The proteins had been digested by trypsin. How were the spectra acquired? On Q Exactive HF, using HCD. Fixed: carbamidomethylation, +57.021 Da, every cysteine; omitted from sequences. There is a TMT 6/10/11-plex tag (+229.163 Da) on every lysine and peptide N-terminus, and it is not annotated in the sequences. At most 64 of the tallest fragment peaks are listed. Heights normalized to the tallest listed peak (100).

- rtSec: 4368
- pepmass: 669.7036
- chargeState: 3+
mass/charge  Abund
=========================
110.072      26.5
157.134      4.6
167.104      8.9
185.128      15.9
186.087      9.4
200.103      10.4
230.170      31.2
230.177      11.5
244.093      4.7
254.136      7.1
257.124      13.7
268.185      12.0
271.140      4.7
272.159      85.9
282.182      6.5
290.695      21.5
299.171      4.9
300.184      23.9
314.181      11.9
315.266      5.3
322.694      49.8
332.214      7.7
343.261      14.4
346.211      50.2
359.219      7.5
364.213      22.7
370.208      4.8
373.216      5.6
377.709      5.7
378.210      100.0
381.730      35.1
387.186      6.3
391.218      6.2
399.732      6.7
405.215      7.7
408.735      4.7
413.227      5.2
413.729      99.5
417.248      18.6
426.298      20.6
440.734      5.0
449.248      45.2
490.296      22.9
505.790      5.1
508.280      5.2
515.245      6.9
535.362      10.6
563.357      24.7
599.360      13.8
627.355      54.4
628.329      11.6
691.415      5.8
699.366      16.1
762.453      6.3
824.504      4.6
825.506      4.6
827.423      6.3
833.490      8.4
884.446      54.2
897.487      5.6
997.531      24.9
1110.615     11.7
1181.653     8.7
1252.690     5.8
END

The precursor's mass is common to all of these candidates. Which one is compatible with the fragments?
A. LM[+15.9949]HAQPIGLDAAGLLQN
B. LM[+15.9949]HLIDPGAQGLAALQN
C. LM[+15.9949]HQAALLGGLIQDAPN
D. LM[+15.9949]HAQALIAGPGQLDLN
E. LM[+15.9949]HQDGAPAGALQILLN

Answer: C, LM[+15.9949]HQAALLGGLIQDAPN. Matched b and y ions: 6 for A, 4 for B, 15 for C, 12 for D and 6 for E.

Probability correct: 99%
Peaks accounted for: 110.072 [H immonium], 200.103 [QA internal], 230.170 [intact tag], 244.093 [QD internal], 271.140 [QAA internal], 314.181 [b3++], 315.266 [a1], 343.261 [b1], 378.210 [b4++], 405.215 [b5-NH3++], 413.729 [b5++], 426.298 [b2-CH4SO], 440.734 [b6-NH3++], 449.248 [b6++], 490.296 [b2], 505.790 [b7++], 563.357 [b3-CH4SO], 599.360 [a3], 627.355 [b3], 691.415 [b4-CH4SO], 762.453 [b5-CH4SO], 827.423 [y8], 833.490 [b6-CH4SO], 884.446 [y9], 897.487 [b6], 997.531 [y10], 1110.615 [y11], 1181.653 [y12], 1252.690 [y13]